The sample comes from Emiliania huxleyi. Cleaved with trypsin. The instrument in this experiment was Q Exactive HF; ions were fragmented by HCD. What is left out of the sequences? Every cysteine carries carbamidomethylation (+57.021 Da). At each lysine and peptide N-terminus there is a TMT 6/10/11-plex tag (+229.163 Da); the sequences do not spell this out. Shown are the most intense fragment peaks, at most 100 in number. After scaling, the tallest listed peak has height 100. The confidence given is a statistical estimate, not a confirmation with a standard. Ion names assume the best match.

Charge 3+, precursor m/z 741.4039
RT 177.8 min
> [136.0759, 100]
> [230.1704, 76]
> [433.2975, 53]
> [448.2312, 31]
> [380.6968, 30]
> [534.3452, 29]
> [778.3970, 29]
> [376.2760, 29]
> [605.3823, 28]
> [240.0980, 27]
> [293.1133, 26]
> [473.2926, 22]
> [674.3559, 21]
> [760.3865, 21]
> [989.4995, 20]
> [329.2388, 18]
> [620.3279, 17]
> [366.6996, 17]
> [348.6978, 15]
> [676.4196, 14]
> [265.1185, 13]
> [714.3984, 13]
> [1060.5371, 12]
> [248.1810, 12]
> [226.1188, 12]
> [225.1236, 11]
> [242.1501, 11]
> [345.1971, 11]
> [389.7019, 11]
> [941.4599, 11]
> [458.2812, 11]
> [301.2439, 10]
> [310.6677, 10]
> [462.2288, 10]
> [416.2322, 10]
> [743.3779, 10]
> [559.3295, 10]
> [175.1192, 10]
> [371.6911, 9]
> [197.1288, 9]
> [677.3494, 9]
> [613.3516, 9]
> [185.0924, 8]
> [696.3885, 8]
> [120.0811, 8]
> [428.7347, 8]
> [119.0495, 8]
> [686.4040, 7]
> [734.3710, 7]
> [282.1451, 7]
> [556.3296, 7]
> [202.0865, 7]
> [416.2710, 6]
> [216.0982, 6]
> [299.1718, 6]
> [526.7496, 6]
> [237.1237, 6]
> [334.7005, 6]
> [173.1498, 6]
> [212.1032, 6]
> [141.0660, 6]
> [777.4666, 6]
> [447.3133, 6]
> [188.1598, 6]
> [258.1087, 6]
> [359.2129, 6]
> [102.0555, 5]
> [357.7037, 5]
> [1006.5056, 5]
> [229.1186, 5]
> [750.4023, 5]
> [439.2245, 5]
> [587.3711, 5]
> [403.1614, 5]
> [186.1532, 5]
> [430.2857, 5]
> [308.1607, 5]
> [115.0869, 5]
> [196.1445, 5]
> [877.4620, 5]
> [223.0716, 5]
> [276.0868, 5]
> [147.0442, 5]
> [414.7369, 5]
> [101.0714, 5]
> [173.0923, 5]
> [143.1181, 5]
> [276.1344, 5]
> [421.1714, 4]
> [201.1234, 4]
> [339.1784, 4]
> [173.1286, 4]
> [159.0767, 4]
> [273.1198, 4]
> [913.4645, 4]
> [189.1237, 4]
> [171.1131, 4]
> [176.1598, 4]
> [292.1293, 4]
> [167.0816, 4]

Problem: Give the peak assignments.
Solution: 376.2760 (y_1 +K); 433.2975 (y_2 +G); 534.3452 (y_3 +T); 605.3823 (y_4 +A); 676.4196 (y_5 +A); 777.4666 (y_6 +T); 345.1971 (b_1 +D); 458.2812 (b_2 +I); 559.3295 (b_3 +T); 674.3559 (b_4 +D); 989.4995 (b_7 +SLD); 1060.5371 (b_8 +A); 416.2710 (y_2-NH3); 587.3711 (y_4-H2O); 743.3779 (b_5-H2O); 430.2857 (a_2); 242.1501 (ALG internal); 273.1198 (GNT internal); 230.1704 (whole tag)

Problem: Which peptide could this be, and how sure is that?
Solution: DITDSLDALGNTTAATGK - confident, 99%

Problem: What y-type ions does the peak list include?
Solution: y1, y2, y3, y4, y5 and y6.

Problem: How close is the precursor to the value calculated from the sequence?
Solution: The m/z should be 741.4021 in theory, so the error is +2.5 ppm.

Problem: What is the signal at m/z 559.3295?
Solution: The signal at m/z 559.3295 is annotated b_3: the first 3 residues (DIT), charge 1+.

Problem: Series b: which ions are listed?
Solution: b1, b2, b3, b4, b7 and b8.